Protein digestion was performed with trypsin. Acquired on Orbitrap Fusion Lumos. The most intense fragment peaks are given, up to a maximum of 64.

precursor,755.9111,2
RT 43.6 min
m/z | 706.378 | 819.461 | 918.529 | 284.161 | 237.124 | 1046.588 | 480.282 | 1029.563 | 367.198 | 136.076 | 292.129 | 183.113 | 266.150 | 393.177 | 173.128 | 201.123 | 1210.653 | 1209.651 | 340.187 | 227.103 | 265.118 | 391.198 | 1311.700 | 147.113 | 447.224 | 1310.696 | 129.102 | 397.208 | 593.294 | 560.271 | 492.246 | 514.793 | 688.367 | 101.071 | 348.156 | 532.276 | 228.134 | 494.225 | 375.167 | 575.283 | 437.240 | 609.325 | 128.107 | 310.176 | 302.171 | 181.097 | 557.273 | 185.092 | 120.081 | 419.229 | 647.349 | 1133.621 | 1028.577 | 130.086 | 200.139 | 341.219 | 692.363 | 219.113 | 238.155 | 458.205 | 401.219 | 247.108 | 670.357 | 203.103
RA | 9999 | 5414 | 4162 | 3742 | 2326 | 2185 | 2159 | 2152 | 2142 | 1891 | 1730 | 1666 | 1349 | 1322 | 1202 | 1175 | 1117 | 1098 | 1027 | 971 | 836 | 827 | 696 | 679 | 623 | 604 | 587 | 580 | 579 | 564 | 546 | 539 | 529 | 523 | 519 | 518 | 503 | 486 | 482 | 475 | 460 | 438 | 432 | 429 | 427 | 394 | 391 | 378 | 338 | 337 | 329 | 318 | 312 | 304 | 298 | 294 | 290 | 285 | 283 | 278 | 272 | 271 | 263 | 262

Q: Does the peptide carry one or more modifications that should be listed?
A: No modification to report.

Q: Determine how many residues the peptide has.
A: It has 13 residues.

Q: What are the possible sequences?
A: VTTYQVLPEIGYK (confident)

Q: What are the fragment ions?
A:
147.113  y1
310.176  y2
367.198  y3
480.282  y4
609.325  y5
706.378  y6
819.461  y7
918.529  y8
1046.588  y9
1209.651  y10
1310.696  y11
201.123  b2
302.171  b3
593.294  b5
692.363  b6
129.102  y1-H2O
130.086  y1-NH3
688.367  y6-H2O
1028.577  y9-H2O
1029.563  y9-NH3
514.793  y9-H2O(2+)
183.113  b2-H2O
284.161  b3-H2O
447.224  b4-H2O
575.283  b5-H2O
173.128  a2
185.092  internal TT-H2O
200.139  internal QV-CO
203.103  internal TT
227.103  internal PE
228.134  internal QV
237.124  internal TY-CO
247.108  internal TY-H2O
265.118  internal TY
292.129  internal YQ
340.187  internal LPE
341.219  internal QVL
375.167  internal TYQ-H2O
391.198  internal YQV
393.177  internal TYQ
397.208  internal PEIG
492.246  internal TYQV
494.225  internal TTYQ
560.271  internal PEIGY
101.071  immonium Q
136.076  immonium Y
1210.653  y10 iso1
1311.700  y11 iso1

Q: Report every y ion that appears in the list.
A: y1, y2, y3, y4, y5, y6, y7, y8, y9, y10 and y11.

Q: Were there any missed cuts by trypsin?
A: No missed cleavages.